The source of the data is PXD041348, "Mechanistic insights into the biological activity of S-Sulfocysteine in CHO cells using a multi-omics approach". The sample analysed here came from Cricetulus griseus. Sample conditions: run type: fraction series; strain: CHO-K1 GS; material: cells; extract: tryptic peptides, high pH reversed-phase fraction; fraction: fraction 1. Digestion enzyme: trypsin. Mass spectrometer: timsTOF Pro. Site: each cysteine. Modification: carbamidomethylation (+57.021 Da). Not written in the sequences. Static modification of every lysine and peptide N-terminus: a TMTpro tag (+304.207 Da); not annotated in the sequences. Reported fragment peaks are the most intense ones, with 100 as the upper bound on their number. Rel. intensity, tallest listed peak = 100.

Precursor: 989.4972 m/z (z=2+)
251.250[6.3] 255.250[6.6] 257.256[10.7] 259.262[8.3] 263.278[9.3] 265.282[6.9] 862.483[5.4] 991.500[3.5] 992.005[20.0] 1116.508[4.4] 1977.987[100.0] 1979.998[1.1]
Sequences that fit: {"SILEDPPSISEGCGGR": "60%", "something unlisted": "40%"}
Measured neutral mass: 1976.980 Da
Labelled peaks:
m/z 1116.508: y(11)
m/z 862.483: b(5)
m/z 1977.987: prec